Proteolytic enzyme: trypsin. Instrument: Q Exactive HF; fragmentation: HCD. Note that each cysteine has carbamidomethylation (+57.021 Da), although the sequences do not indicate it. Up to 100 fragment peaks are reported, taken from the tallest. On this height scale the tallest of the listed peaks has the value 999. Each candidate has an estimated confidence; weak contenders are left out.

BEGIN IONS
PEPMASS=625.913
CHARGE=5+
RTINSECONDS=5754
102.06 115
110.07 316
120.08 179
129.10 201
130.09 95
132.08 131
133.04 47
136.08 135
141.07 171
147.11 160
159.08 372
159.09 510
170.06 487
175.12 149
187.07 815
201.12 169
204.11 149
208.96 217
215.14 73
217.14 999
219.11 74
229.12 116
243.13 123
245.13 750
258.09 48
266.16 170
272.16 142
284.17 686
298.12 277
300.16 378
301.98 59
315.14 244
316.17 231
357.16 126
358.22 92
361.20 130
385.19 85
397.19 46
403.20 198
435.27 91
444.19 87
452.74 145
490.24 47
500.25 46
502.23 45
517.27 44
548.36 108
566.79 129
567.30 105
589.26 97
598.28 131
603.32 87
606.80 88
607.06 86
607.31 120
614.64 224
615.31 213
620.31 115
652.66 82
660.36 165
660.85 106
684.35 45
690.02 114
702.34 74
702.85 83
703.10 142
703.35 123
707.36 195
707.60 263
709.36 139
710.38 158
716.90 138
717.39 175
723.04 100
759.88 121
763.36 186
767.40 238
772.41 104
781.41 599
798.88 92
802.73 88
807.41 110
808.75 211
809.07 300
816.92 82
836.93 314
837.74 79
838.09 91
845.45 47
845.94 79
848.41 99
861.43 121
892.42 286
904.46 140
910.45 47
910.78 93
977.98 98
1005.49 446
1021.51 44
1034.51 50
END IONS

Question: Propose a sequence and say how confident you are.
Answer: GEIPFASPCVIGHEITGEVVEHGPLTDHK
Estimated probability: 99%

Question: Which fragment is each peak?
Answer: 147.11 = y1 +K, 284.17 = y2 +H, 500.25 = y4 +TD, 710.38 = y6 +PL, 767.40 = y7 +G, 904.46 = y8 +H, 452.74 = y8(2+), 566.79 = y10(2+) +VE, 709.36 = y13(2+) +GEV, 759.88 = y14(2+) +T, 977.98 = y18(2+), 690.02 = y19(3+) +I, 723.04 = y20(3+) +V, 837.74 = y23(3+) +SPC, 861.43 = y24(3+) +A, 910.45 = y25(3+) +F, 187.07 = b2 +GE, 300.16 = b3 +I, 615.31 = b6 +PFA, 702.34 = b7 +S, 129.10 = y1-H2O, 130.09 = y1-NH3, 266.16 = y2-H2O, 807.41 = y15-H2O(2+), 159.08 = a2, 272.16 = a3, 316.17 = int(PFA), 357.16 = int(PCV), 403.20 = int(PFAS), 444.19 = int(SPCV), 102.06 = imm E, 110.07 = imm H, 120.08 = imm F, 133.04 = imm C(cam), 910.78 = y25(3+) M+1

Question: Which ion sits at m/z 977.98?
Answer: The peak at m/z 977.98 is y18(2+): the last 18 residues (GHEITGEVVEHGPLTDHK), charge 2+.